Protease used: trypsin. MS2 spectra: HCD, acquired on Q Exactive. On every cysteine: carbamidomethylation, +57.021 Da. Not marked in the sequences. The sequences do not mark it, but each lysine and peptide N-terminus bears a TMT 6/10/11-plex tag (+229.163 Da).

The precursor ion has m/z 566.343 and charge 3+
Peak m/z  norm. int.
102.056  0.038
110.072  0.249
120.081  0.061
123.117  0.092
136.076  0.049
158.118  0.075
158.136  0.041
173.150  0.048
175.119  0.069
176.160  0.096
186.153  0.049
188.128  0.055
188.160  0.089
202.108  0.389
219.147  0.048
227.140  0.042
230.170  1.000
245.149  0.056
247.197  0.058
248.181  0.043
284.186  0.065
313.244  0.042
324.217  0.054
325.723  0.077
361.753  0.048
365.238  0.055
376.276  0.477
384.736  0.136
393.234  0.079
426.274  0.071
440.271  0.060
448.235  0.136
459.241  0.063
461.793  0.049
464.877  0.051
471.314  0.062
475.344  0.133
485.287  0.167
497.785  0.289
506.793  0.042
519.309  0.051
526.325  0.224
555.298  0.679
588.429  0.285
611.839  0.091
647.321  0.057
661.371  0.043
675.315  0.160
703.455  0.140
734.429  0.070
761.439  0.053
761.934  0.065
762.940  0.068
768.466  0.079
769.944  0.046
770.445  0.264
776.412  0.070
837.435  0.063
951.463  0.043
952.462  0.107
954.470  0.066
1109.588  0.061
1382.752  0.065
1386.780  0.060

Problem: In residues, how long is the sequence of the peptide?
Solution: Peptide length = 8 residues.

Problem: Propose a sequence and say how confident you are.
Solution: YKEDDLVK
Certainty: confident
Competing matches: none in contention

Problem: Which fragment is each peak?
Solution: y(1) 376.276, y(2) 475.344, y(3) 588.429, y(4) 703.455, b(1) 393.234, b(3)(2+) 440.271, b(4)(2+) 497.785, b(5) 1109.588, b(5)(2+) 555.298, b(6)(2+) 611.839, b(7)(2+) 661.371, a(1) 365.238, imm. E 102.056, imm. Y 136.076, whole tag 230.170

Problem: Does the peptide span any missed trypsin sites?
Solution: Yes, 1: after K2.